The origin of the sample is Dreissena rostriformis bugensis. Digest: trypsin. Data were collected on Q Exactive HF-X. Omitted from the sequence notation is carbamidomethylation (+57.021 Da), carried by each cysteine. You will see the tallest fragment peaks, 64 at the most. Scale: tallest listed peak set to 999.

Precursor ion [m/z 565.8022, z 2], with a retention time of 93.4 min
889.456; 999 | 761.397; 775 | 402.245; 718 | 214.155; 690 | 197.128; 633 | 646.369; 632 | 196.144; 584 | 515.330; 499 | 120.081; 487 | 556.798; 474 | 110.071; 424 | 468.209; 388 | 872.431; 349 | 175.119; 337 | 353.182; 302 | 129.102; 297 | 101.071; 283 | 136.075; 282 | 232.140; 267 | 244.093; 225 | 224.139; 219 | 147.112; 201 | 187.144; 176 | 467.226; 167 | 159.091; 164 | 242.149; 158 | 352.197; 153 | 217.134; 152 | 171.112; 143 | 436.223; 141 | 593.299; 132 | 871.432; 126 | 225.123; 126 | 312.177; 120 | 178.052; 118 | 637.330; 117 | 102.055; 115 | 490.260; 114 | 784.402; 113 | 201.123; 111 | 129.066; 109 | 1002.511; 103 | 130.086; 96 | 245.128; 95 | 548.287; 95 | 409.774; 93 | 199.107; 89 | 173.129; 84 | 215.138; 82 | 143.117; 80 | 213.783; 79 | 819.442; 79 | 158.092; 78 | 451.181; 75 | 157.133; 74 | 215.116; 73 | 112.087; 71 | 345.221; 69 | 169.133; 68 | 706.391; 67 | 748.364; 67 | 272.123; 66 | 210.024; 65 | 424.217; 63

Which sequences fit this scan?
{"QIQDMLGIGR": "99%"}

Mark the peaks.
{"889.456": "y8+", "761.397": "y7+", "402.245": "y4+", "214.155": "a2+", "646.369": "y6+", "515.330": "y5+", "556.798": "precursor-H2O++", "468.209": "b4-NH3+", "872.431": "y8-NH3+", "175.119": "y1+", "353.182": "b3-NH3+", "101.071": "a1+", "232.140": "y2+", "244.093": "int. QD", "224.139": "b2-H2O+", "467.226": "b4-H2O+", "242.149": "b2+", "352.197": "b3-H2O+", "171.112": "int. LG", "436.223": "y8-H2O++", "225.123": "b2-NH3+", "143.117": "int. LG-CO", "158.092": "y1-NH3+", "215.116": "y2-NH3+", "112.087": "imm. R-NH3", "345.221": "y3+"}

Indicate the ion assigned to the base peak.
Peak m/z 889.456 -> y8+: the last 8 residues (QDMLGIGR), charge 1+.

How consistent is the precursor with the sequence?
Since the calculated m/z is 565.8030, the error works out to -1.4 ppm.